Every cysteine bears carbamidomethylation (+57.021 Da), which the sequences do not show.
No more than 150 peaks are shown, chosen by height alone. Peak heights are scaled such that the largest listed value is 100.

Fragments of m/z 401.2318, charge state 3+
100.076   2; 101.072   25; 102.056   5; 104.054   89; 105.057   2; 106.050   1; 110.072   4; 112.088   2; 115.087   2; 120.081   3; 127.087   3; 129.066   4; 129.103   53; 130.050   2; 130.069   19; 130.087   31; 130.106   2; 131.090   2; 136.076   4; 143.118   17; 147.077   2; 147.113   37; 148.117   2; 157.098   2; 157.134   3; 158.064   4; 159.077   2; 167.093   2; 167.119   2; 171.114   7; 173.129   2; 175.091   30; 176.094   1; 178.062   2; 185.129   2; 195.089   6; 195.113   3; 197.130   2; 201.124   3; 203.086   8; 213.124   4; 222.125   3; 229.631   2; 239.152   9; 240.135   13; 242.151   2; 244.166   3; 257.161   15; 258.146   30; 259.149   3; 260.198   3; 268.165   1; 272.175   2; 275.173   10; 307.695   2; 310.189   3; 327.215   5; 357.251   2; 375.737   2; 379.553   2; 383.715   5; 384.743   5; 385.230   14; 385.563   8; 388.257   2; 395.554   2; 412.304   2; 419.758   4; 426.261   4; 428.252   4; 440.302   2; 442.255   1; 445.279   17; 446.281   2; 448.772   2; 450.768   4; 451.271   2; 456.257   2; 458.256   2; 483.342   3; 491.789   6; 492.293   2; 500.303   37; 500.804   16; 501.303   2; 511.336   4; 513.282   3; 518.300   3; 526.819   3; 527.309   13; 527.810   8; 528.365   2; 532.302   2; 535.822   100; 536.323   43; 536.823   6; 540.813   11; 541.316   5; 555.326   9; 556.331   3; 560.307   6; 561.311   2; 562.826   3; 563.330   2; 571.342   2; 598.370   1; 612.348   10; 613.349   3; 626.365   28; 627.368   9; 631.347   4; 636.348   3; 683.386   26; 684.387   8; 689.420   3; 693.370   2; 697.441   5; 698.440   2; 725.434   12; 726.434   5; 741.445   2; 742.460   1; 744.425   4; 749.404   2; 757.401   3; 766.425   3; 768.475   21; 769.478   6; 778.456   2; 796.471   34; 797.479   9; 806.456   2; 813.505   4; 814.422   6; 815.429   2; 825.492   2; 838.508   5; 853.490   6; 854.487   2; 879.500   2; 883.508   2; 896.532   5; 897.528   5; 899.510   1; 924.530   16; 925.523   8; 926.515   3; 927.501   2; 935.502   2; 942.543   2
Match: MAVRLADGLQK (confident, 99%)
Monoisotopic mass: 1200.6649 Da | Share of listed intensity explained: 58% | Cleavages seen: 10 of 10 | Protein match: Junction plakoglobin (JUP, P14923) | Organism: Homo sapiens | Neutral mass: 1200.674 Da | Order not shown by the fragments: none
Annotated peaks: 147.113 = y1+; 275.173 = y2+; 388.257 = y3+; 445.279 = y4+; 560.307 = y5+; 631.347 = y6+; 744.425 = y7+; 450.768 = y8++; 500.303 = y9++; 535.822 = y10++; 203.086 = b2+; 458.256 = b4+; 229.631 = b4++; 571.342 = b5+; 757.401 = b7+; 814.422 = b8+; 129.103 = y1-H2O+; 130.087 = y1-NH3+; 257.161 = y2-H2O+; 258.146 = y2-NH3+; 428.252 = y4-NH3+; 883.508 = y8-NH3+; 442.255 = y8-NH3++; 491.789 = y9-NH3++; 526.819 = y10-H2O++; 527.309 = y10-NH3++; 175.091 = a2+; 395.554 = prec-NH3+++; 143.118 = internal-AV-CO; 157.134 = internal-LA-CO; 171.114 = internal-AV; 185.129 = internal-LA; 242.151 = internal-LQ; 327.215 = internal-AVR; 440.302 = internal-AVRL; 456.257 = internal-RLAD; 101.072 = immonium Q; 104.054 = immonium M; 112.088 = immonium R-NH3; 105.057 = immonium M M+1; 131.090 = y1-NH3+ M+1; 148.117 = y1+ M+1; 176.094 = a2+ M+1; 259.149 = y2-NH3+ M+1; 446.281 = y4+ M+1; 451.271 = y8++ M+1; 492.293 = y9-NH3++ M+1; 500.804 = y9++ M+1; 501.303 = y9++ M+2; 527.810 = y10-NH3++ M+1; 536.323 = y10++ M+1; 536.823 = y10++ M+2; 561.311 = y5+ M+1; 815.429 = b8+ M+1

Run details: The sample material stems from Homo sapiens. Sample conditions: method: Q Exactive, LC-MS/MS. The protease used was trypsin. Fragmentation technique: HCD.